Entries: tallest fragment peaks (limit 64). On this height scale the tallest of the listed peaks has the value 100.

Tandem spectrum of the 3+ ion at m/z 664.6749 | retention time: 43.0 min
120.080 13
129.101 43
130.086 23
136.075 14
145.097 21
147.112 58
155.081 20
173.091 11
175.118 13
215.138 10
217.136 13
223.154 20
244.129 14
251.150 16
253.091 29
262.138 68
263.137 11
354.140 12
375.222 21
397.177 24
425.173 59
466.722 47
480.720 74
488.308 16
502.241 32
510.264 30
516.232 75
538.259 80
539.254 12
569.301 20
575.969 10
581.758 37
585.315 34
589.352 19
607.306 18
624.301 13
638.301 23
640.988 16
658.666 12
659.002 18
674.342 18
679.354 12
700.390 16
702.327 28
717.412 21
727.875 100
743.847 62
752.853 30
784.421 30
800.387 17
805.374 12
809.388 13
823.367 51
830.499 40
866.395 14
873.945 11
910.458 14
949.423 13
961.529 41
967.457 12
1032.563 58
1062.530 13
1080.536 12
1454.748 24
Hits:
- ATDHIPGMHAMIQTLIDK (0.99)
Monoisotopic mass: 1990.9969 Da | Error: +3.0 ppm | Share of listed intensity explained: 82% | Cleavages seen: 15 of 17 | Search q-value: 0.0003
Fragment ions:
129.101: y1-H2O
130.086: y1-NH3
145.097: a2
147.112: y1
155.081: b2-H2O
173.091: b2
215.138: int TL
223.154: int HI-CO
244.129: y2-H2O
251.150: int HI
253.091: int DH
262.138: y2
354.140: int TDH
375.222: y3
425.173: b4
480.720: b9^2+
488.308: y4
510.264: a5
516.232: b10^2+
538.259: b5
581.758: b11^2+
585.315: y10^2+
589.352: y5
607.306: y16^3+
638.301: b12^2+
640.988: y17^3+
658.666: p-H2O^3+
659.002: p-NH3^3+
679.354: y12^2+
700.390: y6-NH3
702.327: b13^2+
717.412: y6
727.875: y13^2+
743.847: b14-H2O^2+
752.853: b14^2+
784.421: y14^2+
800.387: b15-H2O^2+
805.374: b8-H2O
809.388: b15^2+
823.367: b8
830.499: y7
910.458: y16^2+
961.529: y8
1032.563: y9
1454.748: y13

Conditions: Digestion protease: trypsin. Fragment spectra were generated by HCD and measured on Orbitrap Exploris 480.